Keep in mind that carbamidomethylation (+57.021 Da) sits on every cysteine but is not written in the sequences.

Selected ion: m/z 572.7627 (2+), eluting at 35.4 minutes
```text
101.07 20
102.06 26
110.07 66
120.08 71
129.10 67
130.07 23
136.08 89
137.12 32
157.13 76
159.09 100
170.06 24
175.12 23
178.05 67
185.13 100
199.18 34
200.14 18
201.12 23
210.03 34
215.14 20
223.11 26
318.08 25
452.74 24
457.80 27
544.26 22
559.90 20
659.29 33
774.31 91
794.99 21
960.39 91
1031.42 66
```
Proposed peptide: IAWDDEETR(+10) (99%)
Share of listed intensity explained: 44% | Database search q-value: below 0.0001 | Protein match: Propionyl-CoA carboxylase alpha chain, mitochondrial (PCCA, P05165) | Observed mass: 1143.511 Da | Order not shown by the fragments: E6-T8
Peak identities:
159.09 immonium W
185.13 b2+
960.39 b8+
774.31 y6+
157.13 a2+
1031.42 y8+
659.29 y5+
102.06 immonium E
544.26 y4+

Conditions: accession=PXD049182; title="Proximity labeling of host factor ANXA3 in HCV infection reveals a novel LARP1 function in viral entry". SILAC-labeled Huh7.5 cells, biotin labeling, streptavidin pull-down of mixed light/heavy lysates, SDS-PAGE and in-gel trypsin digestion; nanoAcquity C18 60 min gradient, Q Exactive DDA top15 HCD. Sample conditions: organism: Homo sapiens; hepatitis C virus; strain: Huh7.5; material: cell lysate streptavidin pull-down; extract: biotinylated proteins, streptavidin enrichment, in-gel trypsin digest. The protease here was trypsin. Note that the data were acquired on Q Exactive with HCD fragmentation.